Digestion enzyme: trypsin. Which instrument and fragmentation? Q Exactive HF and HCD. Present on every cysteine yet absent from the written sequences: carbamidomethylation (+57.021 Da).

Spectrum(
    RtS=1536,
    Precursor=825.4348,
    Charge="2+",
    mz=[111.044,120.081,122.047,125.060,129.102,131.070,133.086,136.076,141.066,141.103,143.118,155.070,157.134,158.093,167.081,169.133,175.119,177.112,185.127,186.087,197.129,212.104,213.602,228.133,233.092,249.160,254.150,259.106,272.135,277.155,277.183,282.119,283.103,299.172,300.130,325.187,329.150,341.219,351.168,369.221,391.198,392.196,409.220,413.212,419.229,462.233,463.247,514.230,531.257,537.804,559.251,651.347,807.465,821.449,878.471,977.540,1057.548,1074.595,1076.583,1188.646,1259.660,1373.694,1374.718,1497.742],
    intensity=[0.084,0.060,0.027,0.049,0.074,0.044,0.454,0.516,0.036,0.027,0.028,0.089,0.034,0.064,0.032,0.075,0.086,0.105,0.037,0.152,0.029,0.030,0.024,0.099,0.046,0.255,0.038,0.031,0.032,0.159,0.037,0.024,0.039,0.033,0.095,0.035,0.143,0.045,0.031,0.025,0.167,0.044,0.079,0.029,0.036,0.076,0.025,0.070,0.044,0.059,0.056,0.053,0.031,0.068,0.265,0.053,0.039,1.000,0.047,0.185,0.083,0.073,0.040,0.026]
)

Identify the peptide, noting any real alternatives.
YLNANPVGGLLEYAR (secure)

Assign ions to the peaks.
Y immonium at 136.076, y_1-17 at 158.093, PV-28 internal at 169.133, y_1 at 175.119, NA internal at 186.087, PV internal at 197.129, NP internal at 212.104, LN internal at 228.133, a_2 at 249.160, PVG internal at 254.150, b_2 at 277.155, LNA internal at 299.172, NAN internal at 300.130, GGLL internal at 341.219, b_3 at 391.198, y_3-17 at 392.196, y_3 at 409.220, LNAN internal at 413.212, b_4 at 462.233, y_10^2+ at 537.804, b_5-17 at 559.251, y_5 at 651.347, y_7 at 821.449, y_8 at 878.471, y_9 at 977.540, y_10 at 1074.595, y_11 at 1188.646, y_12 at 1259.660

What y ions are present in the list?
y1, y3, y5, y7, y8, y9, y10, y11 and y12.